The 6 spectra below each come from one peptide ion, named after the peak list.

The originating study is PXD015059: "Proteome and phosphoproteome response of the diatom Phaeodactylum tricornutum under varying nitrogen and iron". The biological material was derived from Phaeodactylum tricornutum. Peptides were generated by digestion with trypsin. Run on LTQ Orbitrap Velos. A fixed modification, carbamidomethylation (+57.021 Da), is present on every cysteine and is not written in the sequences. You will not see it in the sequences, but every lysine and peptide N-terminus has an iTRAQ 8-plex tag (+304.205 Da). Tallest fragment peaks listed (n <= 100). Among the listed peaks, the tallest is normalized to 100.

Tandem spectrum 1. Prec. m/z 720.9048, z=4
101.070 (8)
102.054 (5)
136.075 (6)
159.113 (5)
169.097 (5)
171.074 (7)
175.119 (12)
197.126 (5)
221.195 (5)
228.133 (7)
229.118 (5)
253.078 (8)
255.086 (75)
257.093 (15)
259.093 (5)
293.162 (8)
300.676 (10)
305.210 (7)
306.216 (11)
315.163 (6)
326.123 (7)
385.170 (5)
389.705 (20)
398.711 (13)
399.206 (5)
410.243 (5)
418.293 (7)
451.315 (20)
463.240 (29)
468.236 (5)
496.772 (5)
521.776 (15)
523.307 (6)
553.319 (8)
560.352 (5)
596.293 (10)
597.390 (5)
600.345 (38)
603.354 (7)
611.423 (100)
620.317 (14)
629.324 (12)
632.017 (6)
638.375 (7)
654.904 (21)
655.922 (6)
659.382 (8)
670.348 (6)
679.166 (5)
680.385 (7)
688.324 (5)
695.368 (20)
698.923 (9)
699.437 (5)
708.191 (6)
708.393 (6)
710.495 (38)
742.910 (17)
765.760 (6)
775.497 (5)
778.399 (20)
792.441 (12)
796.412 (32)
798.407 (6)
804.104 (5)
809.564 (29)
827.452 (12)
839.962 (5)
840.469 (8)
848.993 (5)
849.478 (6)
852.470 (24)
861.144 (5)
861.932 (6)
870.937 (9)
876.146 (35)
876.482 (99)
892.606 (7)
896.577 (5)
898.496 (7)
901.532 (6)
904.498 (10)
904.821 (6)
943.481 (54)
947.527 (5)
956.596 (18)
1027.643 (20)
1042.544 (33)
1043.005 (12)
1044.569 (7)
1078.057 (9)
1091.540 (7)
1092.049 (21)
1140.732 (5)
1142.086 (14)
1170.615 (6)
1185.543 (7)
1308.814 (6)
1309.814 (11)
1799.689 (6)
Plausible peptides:
#1 M(diox)AGVTFVQSVESPALAM(ox)VVPLLLR, 90%
Fragment matches:
imm. Q: 101.07
imm. E: 102.05
y1: 175.12
int. AGV: 228.13
intact tag: 305.21
y5++: 306.22
int. ESPA: 385.17
b1: 468.24
b3: 596.29
y5: 611.42
y12++: 654.90
b4: 695.37
y6: 710.50
b5-H2O: 778.40
b5: 796.41
y7: 809.56
b6: 943.48
y8: 956.60
y9: 1027.64
b7: 1042.54
y10: 1140.73
b8: 1170.62
y12: 1308.81

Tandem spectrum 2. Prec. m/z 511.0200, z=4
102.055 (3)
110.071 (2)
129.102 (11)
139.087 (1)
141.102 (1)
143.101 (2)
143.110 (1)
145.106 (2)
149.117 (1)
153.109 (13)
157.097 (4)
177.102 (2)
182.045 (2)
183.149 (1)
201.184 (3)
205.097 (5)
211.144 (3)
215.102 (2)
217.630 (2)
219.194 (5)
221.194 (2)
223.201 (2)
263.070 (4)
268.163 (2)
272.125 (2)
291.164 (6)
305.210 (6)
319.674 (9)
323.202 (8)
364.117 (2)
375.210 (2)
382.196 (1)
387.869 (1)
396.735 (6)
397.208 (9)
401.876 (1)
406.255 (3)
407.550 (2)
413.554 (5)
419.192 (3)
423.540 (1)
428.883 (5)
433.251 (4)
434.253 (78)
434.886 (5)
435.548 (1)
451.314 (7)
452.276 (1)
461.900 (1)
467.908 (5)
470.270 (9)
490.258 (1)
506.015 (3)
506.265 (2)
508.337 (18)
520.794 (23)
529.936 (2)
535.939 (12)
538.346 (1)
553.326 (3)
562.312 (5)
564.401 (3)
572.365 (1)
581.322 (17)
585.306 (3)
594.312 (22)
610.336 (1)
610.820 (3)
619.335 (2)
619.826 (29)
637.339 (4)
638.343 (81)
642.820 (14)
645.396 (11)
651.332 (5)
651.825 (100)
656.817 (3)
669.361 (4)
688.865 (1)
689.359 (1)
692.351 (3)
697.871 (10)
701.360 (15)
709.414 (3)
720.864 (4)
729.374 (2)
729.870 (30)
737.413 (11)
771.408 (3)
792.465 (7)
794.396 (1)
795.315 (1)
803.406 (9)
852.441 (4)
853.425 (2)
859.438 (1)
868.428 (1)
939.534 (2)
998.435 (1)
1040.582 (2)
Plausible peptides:
#1 EFGVDM(ox)TFFHGK at M+2, 99%
Fragment matches:
imm. E: 102.06
imm. H: 110.07
int. GV-CO: 129.10
int. GV: 157.10
int. FG-CO: 177.10
int. FG: 205.10
int. VD: 215.10
int. DM(ox): 263.07
int. GVD: 272.13
intact tag: 305.21
y3++: 323.20
int. DM(ox)T: 364.12
y4++: 396.74
a1: 406.26
int. FGVD: 419.19
b1: 434.25
y8+++: 434.89
y1: 451.31
y9+++: 467.91
y5++: 470.27
p-H2O++++: 506.02
p-NH3++++: 506.27
y2: 508.34
y6++: 520.79
y11+++: 535.94
a2: 553.33
y7-CH4SO++: 562.31
b2: 581.32
y7-H2O++: 585.31
y7++: 594.31
y8-CH4SO++: 619.83
b3: 638.34
y8-H2O++: 642.82
y3: 645.40
y8++: 651.83
y9-CH4SO++: 669.36
y9-H2O++: 692.35
y10-CH4SO++: 697.87
y9++: 701.36
a4: 709.41
y10-H2O++: 720.86
y10++: 729.87
b4: 737.41
y11-CH4SO++: 771.41
y4: 792.47
y11-H2O++: 794.40
y11++: 803.41
b5: 852.44
y5: 939.53
y6: 1040.58

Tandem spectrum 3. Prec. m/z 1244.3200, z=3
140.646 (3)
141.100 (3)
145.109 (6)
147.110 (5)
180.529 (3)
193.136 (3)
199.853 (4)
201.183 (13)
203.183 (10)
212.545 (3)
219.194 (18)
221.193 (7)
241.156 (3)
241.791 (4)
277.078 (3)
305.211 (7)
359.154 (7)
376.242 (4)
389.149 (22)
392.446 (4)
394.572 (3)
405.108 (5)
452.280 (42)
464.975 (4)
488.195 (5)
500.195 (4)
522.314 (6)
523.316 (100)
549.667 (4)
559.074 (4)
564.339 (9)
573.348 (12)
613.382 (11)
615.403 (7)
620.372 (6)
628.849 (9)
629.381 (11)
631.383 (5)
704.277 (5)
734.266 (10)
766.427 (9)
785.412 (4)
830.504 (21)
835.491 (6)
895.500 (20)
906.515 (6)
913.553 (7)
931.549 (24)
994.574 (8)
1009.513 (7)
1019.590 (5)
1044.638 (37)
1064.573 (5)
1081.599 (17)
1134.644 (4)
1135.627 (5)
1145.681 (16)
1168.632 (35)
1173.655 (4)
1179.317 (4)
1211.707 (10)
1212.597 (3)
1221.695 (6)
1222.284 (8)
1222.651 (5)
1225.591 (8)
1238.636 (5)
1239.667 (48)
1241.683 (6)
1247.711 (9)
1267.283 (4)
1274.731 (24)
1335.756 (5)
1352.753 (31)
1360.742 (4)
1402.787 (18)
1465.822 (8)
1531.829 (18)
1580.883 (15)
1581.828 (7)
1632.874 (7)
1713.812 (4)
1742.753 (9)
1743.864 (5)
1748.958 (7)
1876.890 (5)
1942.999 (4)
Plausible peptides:
#1 FAPPLTITEQETDECLDIIASSVKELDS at M+1, 99%
Fragment matches:
intact tag: 305.21
int. TEQ: 359.15
int. CLD: 389.15
int. DEC: 405.11
b1: 452.28
int. TEQE: 488.20
b2: 523.32
b3: 620.37
b5: 830.50
y5: 895.50
b6-H2O: 913.55
b6: 931.55
y6: 994.57
b7: 1044.64
y7-NH3: 1064.57
y7: 1081.60
b8: 1145.68
y8: 1168.63
y9-NH3: 1222.65
y9: 1239.67
b9: 1274.73
y10: 1352.75
b10: 1402.79
y11: 1465.82
b11: 1531.83
b12: 1632.87

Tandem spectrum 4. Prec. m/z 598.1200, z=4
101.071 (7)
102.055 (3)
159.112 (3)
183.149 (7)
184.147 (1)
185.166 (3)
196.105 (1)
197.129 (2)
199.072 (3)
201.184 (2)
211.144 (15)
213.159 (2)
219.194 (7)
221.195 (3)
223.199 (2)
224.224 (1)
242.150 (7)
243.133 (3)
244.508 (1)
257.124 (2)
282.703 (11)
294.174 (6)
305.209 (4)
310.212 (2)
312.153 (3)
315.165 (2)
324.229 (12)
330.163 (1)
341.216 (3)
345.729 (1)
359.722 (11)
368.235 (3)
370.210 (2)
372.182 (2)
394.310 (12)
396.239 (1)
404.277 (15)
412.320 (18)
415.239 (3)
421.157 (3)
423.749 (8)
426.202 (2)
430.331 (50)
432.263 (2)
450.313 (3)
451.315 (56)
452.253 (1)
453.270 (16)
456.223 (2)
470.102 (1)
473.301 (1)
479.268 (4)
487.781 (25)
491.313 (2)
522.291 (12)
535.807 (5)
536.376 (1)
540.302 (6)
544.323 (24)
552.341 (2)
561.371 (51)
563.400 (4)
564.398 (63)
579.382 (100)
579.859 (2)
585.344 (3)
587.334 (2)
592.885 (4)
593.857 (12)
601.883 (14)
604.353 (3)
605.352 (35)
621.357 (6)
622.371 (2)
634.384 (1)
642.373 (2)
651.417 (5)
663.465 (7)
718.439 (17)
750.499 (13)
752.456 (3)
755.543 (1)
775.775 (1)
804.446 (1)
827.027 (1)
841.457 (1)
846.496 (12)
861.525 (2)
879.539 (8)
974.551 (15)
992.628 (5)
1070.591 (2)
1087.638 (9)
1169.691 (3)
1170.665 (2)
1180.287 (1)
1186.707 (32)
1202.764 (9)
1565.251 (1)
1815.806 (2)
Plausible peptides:
#1 VSNLQQLVPLLESVIK at M+1, 99%
Fragment matches:
imm. Q: 101.07
imm. E: 102.06
y2++: 282.70
intact tag: 305.21
int. LVP: 310.21
int. LES-H2O: 312.15
int. SNL: 315.17
int. PLL: 324.23
int. LES: 330.16
int. QLV: 341.22
b1: 404.28
y1: 451.32
int. PLLE: 453.27
b2-H2O: 473.30
b2: 491.31
int. PLLES: 540.30
y2: 564.40
b3-H2O: 587.33
y8-H2O++: 592.89
y8++: 601.88
b3: 605.35
y9++: 651.42
y3: 663.47
b4: 718.44
y4: 750.50
b5: 846.50
y5-H2O: 861.53
y5: 879.54
b6: 974.55
y6: 992.63
b7: 1087.64
b8: 1186.71
y8: 1202.76

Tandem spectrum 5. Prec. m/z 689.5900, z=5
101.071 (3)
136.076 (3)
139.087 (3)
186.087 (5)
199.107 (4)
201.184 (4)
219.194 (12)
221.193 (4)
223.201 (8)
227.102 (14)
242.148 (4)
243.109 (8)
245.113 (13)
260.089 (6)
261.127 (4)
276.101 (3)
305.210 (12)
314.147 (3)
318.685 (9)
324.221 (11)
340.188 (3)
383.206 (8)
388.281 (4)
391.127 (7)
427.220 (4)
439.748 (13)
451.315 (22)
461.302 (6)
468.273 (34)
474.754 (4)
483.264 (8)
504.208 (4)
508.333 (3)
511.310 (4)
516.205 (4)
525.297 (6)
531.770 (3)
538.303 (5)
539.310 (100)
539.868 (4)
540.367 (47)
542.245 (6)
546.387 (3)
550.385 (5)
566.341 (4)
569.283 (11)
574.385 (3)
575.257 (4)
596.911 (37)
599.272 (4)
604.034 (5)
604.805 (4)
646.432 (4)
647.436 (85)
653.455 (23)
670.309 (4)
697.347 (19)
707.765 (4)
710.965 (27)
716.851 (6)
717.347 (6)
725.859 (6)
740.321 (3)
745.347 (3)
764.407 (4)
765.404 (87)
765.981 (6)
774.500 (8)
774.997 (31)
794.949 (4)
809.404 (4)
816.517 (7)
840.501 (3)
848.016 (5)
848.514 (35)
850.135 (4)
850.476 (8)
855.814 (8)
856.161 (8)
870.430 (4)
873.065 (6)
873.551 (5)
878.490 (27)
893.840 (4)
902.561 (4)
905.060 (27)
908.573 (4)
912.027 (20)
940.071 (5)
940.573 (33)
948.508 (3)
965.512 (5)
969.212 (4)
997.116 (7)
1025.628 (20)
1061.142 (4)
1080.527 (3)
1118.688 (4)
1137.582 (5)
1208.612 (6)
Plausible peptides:
#1 YAPELSDGANAGLALM(ox)QDIIKPVK at M+1, 95%
Fragment matches:
imm. Q: 101.07
imm. Y: 136.08
int. AN: 186.09
int. PE-CO: 199.11
int. PE: 227.10
int. AGL: 242.15
int. GAN: 243.11
int. LM(ox): 261.13
int. M(ox)Q: 276.10
intact tag: 305.21
y3++: 324.22
int. M(ox)QD: 391.13
y1: 451.32
b1: 468.27
int. LM(ox)QD: 504.21
a2: 511.31
b2: 539.31
y4++: 540.37
int. PELSD: 542.25
int. IK: 546.39
y2: 550.39
y5++: 596.91
y3: 647.44
y6++: 653.46
y14+++: 707.77
y7++: 710.97
b4: 765.40
y8-H2O++: 765.98
int. DIIK: 774.50
y8++: 775.00
y9-CH4SO++: 816.52
y9++: 848.51
y19+++: 855.81
b5: 878.49
y10++: 905.06
y11-CH4SO++: 908.57
y11++: 940.57
b6: 965.51
y12++: 997.12
y13++: 1025.63
y14++: 1061.14
b9: 1208.61

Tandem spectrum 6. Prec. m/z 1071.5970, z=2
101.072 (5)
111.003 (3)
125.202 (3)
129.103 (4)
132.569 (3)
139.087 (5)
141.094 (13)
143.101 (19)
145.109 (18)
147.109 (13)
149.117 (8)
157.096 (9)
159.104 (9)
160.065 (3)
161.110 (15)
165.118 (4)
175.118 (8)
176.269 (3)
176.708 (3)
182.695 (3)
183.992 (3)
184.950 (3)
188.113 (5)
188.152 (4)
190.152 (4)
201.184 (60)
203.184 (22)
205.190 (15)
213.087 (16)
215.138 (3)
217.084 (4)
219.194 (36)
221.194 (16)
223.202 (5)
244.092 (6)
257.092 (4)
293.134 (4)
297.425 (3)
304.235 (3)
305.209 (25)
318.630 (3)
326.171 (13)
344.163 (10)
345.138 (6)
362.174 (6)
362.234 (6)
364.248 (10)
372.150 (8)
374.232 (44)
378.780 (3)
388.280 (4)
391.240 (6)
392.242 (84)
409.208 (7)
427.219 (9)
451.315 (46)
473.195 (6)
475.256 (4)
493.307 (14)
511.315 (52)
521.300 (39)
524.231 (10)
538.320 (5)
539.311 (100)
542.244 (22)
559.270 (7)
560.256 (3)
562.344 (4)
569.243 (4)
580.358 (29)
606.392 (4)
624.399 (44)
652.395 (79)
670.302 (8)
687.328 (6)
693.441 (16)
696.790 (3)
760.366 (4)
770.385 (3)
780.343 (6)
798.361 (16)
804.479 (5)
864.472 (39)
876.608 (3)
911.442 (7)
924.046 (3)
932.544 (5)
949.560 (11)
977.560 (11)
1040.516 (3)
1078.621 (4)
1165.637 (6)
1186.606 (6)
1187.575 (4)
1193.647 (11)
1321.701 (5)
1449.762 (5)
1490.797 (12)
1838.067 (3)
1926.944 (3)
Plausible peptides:
#1 SFLPDLTDQQIEK, 99%
Fragment matches:
imm. Q: 101.07
int. PD: 213.09
int. LT: 215.14
int. DQ: 244.09
int. LPD: 326.17
int. TDQ: 345.14
a1: 364.25
int. DQQ: 372.15
b1: 392.24
int. PDLT: 427.22
y1: 451.32
int. TDQQ: 473.20
a2: 511.32
b2-H2O: 521.30
b2: 539.31
int. PDLTD: 542.24
y2-H2O: 562.34
y2: 580.36
a3: 624.40
b3: 652.40
int. PDLTDQ: 670.30
y3: 693.44
y4-NH3: 804.48
b5: 864.47
y5-NH3: 932.54
y5: 949.56
b6: 977.56
b7: 1078.62
y7: 1165.64
b8: 1193.65
b9: 1321.70
b10: 1449.76
y10: 1490.80